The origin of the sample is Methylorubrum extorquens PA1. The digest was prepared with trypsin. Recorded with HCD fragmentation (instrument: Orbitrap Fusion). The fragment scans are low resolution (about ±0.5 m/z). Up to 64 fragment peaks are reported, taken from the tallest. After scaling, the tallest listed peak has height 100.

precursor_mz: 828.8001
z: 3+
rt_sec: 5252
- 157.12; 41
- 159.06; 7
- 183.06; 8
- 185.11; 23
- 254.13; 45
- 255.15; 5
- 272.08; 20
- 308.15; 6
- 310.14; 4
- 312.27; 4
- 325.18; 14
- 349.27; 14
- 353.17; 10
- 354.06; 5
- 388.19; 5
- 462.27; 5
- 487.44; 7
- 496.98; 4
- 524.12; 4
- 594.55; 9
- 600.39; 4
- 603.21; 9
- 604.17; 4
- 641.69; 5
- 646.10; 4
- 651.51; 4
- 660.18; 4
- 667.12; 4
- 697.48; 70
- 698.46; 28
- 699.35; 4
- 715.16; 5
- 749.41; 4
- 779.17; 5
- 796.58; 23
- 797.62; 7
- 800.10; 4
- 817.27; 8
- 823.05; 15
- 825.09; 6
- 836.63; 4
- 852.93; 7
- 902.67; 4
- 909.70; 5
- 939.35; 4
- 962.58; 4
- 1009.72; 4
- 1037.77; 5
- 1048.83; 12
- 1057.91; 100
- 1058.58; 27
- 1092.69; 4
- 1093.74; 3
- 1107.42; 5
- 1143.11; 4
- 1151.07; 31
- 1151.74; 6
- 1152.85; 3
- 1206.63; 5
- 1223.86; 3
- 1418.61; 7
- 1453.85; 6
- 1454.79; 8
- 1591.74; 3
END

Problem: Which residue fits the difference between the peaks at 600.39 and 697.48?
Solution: The two peaks differ by 97.09; this matches proline (P), residue mass 97.05.

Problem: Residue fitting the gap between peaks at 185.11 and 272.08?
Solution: The step is 86.97; serine (S) has residue mass 87.03 and matches it.

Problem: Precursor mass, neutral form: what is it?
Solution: Taking the proton mass 1.00728 off the m/z and then multiplying by 3 gives 2483.378 Da.

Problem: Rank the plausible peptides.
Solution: AISVPTLVLHGEDDQIVPIVAAAR (99%)

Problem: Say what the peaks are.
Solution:
157.12: a2 or y1-H2O
185.11: b2
254.13: b3-H2O
272.08: b3
349.27: y7(2+)
353.17: b4-H2O
388.19: y4
487.44: y5
600.39: y6
697.48: y7
698.46: y7 M+1
796.58: y8
797.62: y8 M+1
823.05: precursor-H2O(3+)
909.70: y9
1037.77: y10
1048.83: y20-H2O(2+) or b20(2+)
1057.91: y20(2+)
1107.42: y21(2+)
1151.07: y22(2+)
1453.85: y14

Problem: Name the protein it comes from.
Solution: Alpha/beta hydrolase (KEC54_20455, A0AAX3WBA5), residues 216 to 239 (other genes whose proteins hold it: 1).